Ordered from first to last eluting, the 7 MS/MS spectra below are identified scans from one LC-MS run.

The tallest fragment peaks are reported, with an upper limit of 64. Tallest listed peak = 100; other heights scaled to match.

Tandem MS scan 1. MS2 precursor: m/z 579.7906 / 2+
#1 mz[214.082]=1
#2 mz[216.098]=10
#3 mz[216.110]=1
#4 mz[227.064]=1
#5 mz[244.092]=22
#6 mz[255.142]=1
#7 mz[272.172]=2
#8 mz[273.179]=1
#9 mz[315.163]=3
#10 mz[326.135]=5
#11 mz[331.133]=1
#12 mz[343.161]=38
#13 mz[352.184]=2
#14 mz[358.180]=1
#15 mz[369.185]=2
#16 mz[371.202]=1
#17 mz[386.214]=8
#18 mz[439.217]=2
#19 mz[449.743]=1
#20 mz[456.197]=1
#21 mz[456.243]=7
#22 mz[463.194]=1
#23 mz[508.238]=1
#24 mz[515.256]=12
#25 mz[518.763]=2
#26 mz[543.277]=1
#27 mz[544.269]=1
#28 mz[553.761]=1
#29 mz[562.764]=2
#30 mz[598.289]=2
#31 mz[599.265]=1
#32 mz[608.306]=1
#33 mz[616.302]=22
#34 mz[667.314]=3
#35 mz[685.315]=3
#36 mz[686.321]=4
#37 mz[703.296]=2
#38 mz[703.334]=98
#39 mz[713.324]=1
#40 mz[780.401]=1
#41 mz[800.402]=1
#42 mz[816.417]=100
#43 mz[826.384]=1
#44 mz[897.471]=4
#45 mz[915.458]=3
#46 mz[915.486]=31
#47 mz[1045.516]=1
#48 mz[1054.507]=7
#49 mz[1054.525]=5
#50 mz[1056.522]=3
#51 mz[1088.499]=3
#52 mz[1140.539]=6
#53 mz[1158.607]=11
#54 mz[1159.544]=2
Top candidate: NEVLSTENPR
Confidence: confident, 99%
Monoisotopic mass: 1157.5677 Da
Share of listed intensity explained: 82%
Peak labels: 816.417: y_7; 703.334: y_6; 343.161: b_3; 915.486: y_8; 616.302: y_5; 244.092: b_2; 515.256: y_4; 216.098: a_2; 386.214: y_3; 456.243: b_4; 326.135: b_3-NH3; 897.471: y_8-H2O; 315.163: a_3; 272.172: y_2; 369.185: y_3-NH3; 598.289: y_5-H2O; 439.217: b_4-NH3; 255.142: y_2-NH3; 227.064: b_2-NH3; 543.277: b_5

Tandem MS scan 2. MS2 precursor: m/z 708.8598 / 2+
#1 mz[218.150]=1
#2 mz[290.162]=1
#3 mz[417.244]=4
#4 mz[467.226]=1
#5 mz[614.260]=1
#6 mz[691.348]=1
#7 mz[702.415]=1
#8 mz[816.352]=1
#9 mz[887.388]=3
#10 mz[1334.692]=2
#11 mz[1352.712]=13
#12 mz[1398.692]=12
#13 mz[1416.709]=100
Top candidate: HSLEM[+15.9949]TTAIQAAK
Confidence: fairly confident, 90%
Monoisotopic mass: 1415.7079 Da
Share of listed intensity explained: 79%
Peak labels: 1416.709: parent; 417.244: y_4; 887.388: b_8; 467.226: b_4; 816.352: b_7; 614.260: b_5; 218.150: y_2; 702.415: y_7

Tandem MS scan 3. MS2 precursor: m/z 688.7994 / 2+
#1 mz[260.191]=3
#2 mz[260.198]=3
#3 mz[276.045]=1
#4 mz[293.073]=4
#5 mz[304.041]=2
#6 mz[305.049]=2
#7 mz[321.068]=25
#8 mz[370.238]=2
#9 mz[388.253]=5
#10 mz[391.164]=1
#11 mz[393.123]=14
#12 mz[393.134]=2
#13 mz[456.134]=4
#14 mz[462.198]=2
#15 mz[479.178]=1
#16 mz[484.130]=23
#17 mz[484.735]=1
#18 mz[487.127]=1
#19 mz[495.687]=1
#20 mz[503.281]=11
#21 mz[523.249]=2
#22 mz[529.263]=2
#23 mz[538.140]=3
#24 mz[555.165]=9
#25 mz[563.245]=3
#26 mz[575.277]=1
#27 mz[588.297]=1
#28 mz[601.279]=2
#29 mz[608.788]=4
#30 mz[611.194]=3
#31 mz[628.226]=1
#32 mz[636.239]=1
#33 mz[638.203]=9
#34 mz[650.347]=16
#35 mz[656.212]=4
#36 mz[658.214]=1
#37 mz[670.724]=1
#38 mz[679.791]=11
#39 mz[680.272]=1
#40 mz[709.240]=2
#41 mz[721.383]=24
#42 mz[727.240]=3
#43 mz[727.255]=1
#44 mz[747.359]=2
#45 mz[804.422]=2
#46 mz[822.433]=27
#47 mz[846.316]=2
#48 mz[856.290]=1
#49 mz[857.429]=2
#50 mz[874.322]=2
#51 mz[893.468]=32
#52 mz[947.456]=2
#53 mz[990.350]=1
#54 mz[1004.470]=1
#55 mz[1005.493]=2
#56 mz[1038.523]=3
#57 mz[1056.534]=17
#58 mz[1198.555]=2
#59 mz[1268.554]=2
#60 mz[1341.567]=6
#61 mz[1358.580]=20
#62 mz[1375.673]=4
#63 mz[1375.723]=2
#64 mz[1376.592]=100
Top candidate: C[+57.0215]C[+57.0215]YATAFDQIK
Confidence: confident, 99%
Monoisotopic mass: 1375.5901 Da
Share of listed intensity explained: 76%
Peak labels: 1376.592: parent; 893.468: y_8; 822.433: y_7; 321.068: b_2; 721.383: y_6; 484.130: b_3; 1056.534: y_9; 650.347: y_5; 679.791: parent-H2O++; 503.281: y_4; 638.203: b_5-H2O; 555.165: b_4; 388.253: y_3; 656.212: b_5; 293.073: a_2; 608.788: y_10++; 456.134: a_3; 260.198: y_2; 1038.523: y_9-H2O; 1198.555: y_10-H2O; 709.240: b_6-H2O; 874.322: b_7; 804.422: y_7-H2O; 462.198: int. AFDQ; 727.255: b_6

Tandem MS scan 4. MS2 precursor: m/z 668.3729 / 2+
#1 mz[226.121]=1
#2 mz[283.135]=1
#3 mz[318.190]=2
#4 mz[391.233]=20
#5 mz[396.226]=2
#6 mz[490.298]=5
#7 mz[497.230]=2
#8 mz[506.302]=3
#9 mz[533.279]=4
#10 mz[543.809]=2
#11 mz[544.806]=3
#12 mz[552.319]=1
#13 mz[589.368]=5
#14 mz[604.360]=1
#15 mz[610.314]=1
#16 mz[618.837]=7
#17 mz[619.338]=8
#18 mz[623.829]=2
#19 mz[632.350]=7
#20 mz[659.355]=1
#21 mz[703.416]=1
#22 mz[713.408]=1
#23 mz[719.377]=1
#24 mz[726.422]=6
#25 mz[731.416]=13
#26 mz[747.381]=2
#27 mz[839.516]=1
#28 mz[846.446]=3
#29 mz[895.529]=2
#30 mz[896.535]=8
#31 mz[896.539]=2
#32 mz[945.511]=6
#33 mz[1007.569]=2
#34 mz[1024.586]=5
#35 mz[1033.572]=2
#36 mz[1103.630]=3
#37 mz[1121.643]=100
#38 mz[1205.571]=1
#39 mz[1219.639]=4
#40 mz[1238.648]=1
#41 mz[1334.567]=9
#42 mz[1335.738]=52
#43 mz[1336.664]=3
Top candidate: VDPQGLHVVPFK
Confidence: confident, 99%
Monoisotopic mass: 1334.7347 Da
Share of listed intensity explained: 82%
Peak labels: 1121.643: y_10; 1335.738: parent; 391.233: y_3; 619.338: y_11++ 13C; 896.535: y_8; 618.837: y_11++; 632.350: int. PQGLHV; 945.511: b_9; 726.422: y_6; 589.368: y_5; 490.298: y_4; 1024.586: y_9; 533.279: int. PQGLH; 1219.639: y_11-NH3; 846.446: b_8; 1007.569: y_9-NH3; 396.226: int. PQGL; 497.230: b_5; 747.381: b_7; 610.314: b_6; 719.377: a_7; 839.516: y_7

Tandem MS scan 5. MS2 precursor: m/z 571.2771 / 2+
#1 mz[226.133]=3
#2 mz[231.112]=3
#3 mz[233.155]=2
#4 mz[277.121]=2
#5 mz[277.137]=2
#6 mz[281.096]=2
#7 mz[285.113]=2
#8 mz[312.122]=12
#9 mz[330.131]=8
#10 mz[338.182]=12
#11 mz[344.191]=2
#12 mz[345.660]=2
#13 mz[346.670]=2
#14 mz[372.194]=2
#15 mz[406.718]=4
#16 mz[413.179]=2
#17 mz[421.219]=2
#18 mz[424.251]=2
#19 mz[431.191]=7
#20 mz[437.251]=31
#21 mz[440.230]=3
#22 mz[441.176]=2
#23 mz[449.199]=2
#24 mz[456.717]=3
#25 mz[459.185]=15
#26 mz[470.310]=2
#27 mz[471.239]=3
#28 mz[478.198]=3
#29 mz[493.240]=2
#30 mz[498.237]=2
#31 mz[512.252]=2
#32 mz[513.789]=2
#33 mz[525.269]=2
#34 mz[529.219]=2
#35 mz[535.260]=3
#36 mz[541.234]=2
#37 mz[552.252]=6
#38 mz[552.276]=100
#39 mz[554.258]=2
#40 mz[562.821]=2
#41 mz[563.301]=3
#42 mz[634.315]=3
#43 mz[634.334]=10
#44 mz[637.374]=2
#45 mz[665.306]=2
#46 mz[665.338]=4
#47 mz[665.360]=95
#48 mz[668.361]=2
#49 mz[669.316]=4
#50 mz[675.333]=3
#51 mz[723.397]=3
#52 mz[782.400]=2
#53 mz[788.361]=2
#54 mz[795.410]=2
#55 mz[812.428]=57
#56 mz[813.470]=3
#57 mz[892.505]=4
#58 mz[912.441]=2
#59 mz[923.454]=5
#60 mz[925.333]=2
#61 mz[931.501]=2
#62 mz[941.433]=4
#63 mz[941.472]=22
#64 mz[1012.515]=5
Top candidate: EAEFLDVYR
Confidence: confident, 99%
Monoisotopic mass: 1140.5451 Da
Share of listed intensity explained: 74%
Peak labels: 552.276: y_4; 665.360: y_5; 812.428: y_6; 437.251: y_3; 941.472: y_7; 459.185: b_4-H2O; 338.182: y_2; 312.122: b_3-H2O; 330.131: b_3; 923.454: y_7-H2O; 1012.515: y_8; 406.718: y_6++; 471.239: y_7++; 795.410: y_6-NH3

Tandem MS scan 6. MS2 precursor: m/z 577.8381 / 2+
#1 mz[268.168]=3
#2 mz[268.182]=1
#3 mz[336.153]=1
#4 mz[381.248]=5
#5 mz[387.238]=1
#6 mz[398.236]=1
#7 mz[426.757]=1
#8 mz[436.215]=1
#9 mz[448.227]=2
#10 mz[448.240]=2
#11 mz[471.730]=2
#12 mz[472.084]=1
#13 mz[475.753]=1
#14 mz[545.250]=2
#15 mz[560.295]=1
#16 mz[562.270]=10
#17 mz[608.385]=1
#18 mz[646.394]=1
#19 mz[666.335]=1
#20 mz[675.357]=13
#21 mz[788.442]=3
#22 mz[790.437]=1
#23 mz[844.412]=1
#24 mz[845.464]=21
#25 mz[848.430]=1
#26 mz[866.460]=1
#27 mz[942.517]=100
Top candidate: LVPGILNLC[+57.0215]R
Confidence: confident, 99%
Monoisotopic mass: 1153.6641 Da
Share of listed intensity explained: 85%
Peak labels: 942.517: y_8; 845.464: y_7; 675.357: y_5; 562.270: y_4; 381.248: int. PGIL; 788.442: y_6; 545.250: y_4-NH3; 398.236: int. GILN

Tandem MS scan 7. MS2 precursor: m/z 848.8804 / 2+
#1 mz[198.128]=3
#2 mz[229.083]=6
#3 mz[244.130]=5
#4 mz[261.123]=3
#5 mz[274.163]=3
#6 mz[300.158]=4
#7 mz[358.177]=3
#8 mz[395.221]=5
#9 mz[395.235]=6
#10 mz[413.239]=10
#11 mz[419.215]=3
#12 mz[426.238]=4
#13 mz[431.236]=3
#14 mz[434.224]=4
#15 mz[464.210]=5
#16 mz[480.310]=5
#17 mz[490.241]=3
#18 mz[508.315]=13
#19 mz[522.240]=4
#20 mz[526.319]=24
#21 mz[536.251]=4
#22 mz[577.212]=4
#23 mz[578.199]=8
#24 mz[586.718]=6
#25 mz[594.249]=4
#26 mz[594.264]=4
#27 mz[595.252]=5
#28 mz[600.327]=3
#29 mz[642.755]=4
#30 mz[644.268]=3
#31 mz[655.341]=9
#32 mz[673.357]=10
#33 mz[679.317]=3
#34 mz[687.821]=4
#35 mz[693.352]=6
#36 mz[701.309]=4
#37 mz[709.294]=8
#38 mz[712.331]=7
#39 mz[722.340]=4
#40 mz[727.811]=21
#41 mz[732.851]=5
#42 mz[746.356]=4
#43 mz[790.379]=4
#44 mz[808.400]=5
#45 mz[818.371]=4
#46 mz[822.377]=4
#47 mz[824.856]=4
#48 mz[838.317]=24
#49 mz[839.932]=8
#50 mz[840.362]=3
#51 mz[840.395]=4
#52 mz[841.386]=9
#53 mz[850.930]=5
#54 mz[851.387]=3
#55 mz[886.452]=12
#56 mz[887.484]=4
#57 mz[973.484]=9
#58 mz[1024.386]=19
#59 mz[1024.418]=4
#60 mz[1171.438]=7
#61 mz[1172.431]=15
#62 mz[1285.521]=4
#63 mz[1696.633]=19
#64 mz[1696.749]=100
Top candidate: ELGLIM[+15.9949]WEDC[+57.0215]GMAR
Confidence: confident, 99%
Monoisotopic mass: 1695.7419 Da
Share of listed intensity explained: 51%
Peak labels: 1696.749: parent; 838.317: y_7; 526.319: b_5; 727.811: y_12++; 1024.386: y_8; 508.315: b_5-H2O; 673.357: b_6; 413.239: b_4; 655.341: b_6-H2O; 1171.438: y_9; 395.235: b_4-H2O; 300.158: b_3; 594.249: y_5; 434.224: y_4; 642.755: y_10++; 577.212: y_5-NH3; 840.362: parent-NH3++

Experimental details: Sample from Akkermansia muciniphila ATCC BAA-835. Cell pellets lysed in 8 M urea, reduced, FASP alkylation and trypsin digestion, C18 ZipTip desalting; nanoElute C18 (25 cm Aurora) separation on a timsTOF Pro in positive DDA-PASEF mode; spectral counting (NSAF) quantification. Conditions of this sample: strain: ATCC BAA-835; treatment: monoculture; medium: BHI base medium; material: cell pellet; time: 24 h. Peptides were generated by digestion with trypsin. These spectra were measured on timsTOF Pro.